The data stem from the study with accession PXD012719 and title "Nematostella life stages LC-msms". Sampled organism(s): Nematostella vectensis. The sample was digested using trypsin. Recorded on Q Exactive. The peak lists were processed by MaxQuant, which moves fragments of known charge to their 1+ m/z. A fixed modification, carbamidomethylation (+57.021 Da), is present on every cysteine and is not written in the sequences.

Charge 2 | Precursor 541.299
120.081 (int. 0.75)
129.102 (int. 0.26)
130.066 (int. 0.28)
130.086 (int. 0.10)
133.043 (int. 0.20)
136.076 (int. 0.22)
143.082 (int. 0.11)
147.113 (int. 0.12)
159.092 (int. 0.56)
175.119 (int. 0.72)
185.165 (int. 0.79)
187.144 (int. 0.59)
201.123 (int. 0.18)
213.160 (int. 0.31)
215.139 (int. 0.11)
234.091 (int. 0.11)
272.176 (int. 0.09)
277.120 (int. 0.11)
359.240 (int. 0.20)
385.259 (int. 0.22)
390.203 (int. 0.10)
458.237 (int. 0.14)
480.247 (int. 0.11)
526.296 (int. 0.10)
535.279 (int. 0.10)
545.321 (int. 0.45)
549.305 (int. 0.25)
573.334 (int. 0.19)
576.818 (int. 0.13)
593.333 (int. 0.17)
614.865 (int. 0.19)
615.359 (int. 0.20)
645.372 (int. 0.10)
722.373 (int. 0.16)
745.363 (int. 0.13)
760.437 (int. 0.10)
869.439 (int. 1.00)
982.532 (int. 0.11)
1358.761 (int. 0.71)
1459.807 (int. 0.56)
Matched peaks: 147.113 is y1, 480.247 is y4, 593.333 is y5, 722.373 is y6, 869.439 is y7, 982.532 is y8, 213.160 is b2, 129.102 is y1-H2O, 130.086 is y1-NH3, 185.165 is a2, 390.203 is internal-LFE, 120.081 is F immonium
Sequence: VLFELFADK
Confidence in the match: 99%
Alternative assignments: none
PTMs: none | Calculated mass: 1080.5855 Da | Cleavages seen: 6 of 8 | Observed mass: 1080.583 Da | Stretches of unproven order: F6-D8